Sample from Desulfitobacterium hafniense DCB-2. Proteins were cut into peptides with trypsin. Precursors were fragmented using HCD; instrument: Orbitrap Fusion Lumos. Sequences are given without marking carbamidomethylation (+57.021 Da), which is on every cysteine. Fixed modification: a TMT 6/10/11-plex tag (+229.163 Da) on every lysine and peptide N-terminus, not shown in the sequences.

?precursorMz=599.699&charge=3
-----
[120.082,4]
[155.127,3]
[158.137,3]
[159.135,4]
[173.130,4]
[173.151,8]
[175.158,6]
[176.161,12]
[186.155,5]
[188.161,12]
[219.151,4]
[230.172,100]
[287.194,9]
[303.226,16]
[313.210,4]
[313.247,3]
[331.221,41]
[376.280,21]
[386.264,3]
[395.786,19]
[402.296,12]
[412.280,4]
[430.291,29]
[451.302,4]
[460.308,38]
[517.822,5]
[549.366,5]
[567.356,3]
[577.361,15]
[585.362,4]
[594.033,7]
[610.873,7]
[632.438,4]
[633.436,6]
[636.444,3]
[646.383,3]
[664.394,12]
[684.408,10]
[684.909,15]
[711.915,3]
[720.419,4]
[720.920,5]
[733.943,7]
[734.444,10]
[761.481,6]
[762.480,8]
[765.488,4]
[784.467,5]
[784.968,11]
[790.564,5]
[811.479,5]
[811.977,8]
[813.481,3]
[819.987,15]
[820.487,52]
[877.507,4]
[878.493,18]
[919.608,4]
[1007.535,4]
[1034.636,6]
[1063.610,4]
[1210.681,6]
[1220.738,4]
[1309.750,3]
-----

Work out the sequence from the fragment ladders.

Precursor m/z 599.699, charge 3+, neutral mass 1796.075 Da.

With water plus a proton (19.018) as the starting point, the y ladder from the C-terminus reads:
y1 376.280: +357.262 = K(+229.16)
y3 790.564: +414.284 = maybe G + K(+229.16); order not shown
y4 919.608: +129.044 = E
y5 1034.636: +115.028 = D
y7 1220.738: +186.102 = maybe S + V; order not shown
Beyond the last y ion, up to the whole peptide (MH+): 576.34 = a stretch that the mass alone does not identify

b fragments, read from the N-terminus, starting with one proton (1.007):
b1 331.221: +330.214 = T with the terminal +229.16
b2 430.291: +99.070 = V
b3 577.361: +147.070 = F
b4 664.394: +87.033 = S
b6 878.493: +214.099 = maybe D + V; order not shown
b7 1007.535: +129.042 = E
Gap from the last b ion to MH+ - H2O: 771.54 = a stretch that the mass alone does not identify

From b 664.394, y 1034.636 and the neutral mass: 99.06 = V

Combined: TVFSVDE{414.284}K. These steps give only the mass of each gap.

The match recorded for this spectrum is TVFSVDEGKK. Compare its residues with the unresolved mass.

GK[+229.1629] accounts for the 414.284 gap (calc. 414.279).
Total: 1796.065 Da calculated, 1796.075 Da from the precursor.

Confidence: 99%
Ion assignments: 120.082 = imm(F), 230.172 = cleaved tag, 303.226 = a1, 331.221 = b1, 376.280 = y1, 395.786 = y3++, 402.296 = a2, 412.280 = b2-H2O, 430.291 = b2, 451.302 = y4-H2O++, 460.308 = y4++, 517.822 = y5++, 549.366 = a3, 567.356 = y6++, 577.361 = b3, 610.873 = y7++, 646.383 = b4-H2O, 664.394 = b4, 684.408 = y8++, 684.909 = y8++ M+1, 733.943 = y9++, 734.444 = y9++ M+1, 790.564 = y3, 878.493 = b6, 919.608 = y4, 1007.535 = b7, 1034.636 = y5, 1220.738 = y7